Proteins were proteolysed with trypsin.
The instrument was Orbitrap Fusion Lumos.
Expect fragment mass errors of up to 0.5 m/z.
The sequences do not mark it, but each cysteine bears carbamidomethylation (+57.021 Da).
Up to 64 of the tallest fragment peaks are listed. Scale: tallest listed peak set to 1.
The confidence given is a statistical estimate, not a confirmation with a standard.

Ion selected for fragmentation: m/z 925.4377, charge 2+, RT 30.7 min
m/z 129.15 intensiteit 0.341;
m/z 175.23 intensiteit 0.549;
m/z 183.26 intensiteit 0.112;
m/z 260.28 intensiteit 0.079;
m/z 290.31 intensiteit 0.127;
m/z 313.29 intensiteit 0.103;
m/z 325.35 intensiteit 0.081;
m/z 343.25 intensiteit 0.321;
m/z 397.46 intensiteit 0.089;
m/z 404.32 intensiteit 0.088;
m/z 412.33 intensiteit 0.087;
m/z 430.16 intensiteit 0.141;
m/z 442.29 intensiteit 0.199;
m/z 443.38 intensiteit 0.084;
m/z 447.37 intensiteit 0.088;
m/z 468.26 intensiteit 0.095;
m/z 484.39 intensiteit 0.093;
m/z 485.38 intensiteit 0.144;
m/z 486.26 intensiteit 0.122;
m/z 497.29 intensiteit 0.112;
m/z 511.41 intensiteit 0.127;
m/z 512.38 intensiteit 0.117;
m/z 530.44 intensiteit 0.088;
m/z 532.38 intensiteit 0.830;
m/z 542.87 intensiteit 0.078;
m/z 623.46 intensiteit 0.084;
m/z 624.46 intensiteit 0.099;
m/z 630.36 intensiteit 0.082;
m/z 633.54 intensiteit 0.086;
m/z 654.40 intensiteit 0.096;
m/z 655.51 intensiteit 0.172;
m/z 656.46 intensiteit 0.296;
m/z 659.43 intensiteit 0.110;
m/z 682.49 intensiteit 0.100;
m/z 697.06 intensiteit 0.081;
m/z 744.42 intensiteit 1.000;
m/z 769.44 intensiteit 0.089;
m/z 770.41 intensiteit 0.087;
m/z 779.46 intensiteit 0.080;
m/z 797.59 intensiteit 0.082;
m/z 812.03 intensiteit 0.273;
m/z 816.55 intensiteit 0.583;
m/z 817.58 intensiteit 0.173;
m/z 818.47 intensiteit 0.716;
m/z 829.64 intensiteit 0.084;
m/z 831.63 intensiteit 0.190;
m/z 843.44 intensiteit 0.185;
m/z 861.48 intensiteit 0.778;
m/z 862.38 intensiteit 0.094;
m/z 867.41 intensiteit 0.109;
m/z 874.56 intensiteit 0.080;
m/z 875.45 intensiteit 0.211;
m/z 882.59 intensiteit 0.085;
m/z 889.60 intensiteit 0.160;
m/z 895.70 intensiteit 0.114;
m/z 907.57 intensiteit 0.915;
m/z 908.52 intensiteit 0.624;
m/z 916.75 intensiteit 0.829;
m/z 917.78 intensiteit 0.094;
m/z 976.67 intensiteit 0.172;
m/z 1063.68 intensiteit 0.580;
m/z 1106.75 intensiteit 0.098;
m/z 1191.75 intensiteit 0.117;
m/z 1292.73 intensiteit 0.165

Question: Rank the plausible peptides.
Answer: {"KVDSQTQSTMPDKNDR": "99%"}

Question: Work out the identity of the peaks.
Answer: 175.23 is y1, 290.31 is y2, 325.35 is b3-H2O, 343.25 is b3, 404.32 is y3, 412.33 is b4-H2O, 530.44 is a5, 532.38 is y4, 630.36 is y5-NH3, 659.43 is b6, 744.42 is y6, 769.44 is b7-H2O, 812.03 is y14++, 861.48 is y15++, 874.56 is b8, 875.45 is y7, 916.75 is precursor-H2O++, 976.67 is y8, 1063.68 is y9, 1106.75 is b10, 1191.75 is y10, 1292.73 is y11

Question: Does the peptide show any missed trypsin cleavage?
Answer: 2 altogether: after K1 and K13.

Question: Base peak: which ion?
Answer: You are looking at y6 at m/z 744.42, which corresponds to the last 6 residues (PDKNDR), charge 1+.

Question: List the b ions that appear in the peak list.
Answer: b3, b6, b8 and b10.

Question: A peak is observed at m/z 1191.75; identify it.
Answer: For m/z 1191.75, the assignment is y10: the last 10 residues (QSTMPDKNDR), charge 1+.